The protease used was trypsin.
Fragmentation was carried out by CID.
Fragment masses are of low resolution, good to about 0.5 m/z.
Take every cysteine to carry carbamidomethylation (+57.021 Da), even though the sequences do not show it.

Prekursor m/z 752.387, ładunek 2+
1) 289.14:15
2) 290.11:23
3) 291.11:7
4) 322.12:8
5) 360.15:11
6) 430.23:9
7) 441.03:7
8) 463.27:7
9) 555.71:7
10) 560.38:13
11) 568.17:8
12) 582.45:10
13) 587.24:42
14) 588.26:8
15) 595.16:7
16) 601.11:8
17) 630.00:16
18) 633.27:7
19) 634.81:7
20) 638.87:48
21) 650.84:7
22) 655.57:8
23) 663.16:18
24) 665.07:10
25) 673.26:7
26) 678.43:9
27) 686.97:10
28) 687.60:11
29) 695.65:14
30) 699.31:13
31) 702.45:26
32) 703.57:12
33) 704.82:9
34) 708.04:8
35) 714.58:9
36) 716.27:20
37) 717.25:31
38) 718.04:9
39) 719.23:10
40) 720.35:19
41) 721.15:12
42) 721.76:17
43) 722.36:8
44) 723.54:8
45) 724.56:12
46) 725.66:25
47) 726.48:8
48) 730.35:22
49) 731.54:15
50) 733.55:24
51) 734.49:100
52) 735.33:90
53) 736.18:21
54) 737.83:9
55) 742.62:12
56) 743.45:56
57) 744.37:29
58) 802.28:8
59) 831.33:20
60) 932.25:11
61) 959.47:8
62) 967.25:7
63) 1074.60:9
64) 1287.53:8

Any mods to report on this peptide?
No modification to report.

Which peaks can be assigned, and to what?
289.14 (y3 +AAK) | 360.15 (y4 +A) | 601.11 (y6 +QL) | 702.45 (y7 +T) | 831.33 (y8 +E) | 959.47 (y9 +K) | 1074.60 (y10 +D) | 595.16 (y11²⁺ +D) | 638.87 (y12²⁺ +S) | 430.23 (b4) | 673.26 (b6 +DK) | 802.28 (b7 +E) | 743.45 (parent-H2O²⁺) | 703.57 (y7+i)

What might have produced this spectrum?
LNSDDKETQLAAAK
Estimated probability: 99%

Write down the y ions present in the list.
y3, y4, y6, y7, y8, y9, y10, y11 and y12.

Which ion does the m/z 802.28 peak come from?
Identity of m/z 802.28: b7 - the first 7 residues (LNSDDKE), charge 1+.

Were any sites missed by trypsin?
The chain stayed uncut after K6, which makes 1.

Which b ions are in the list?
b4, b6 and b7.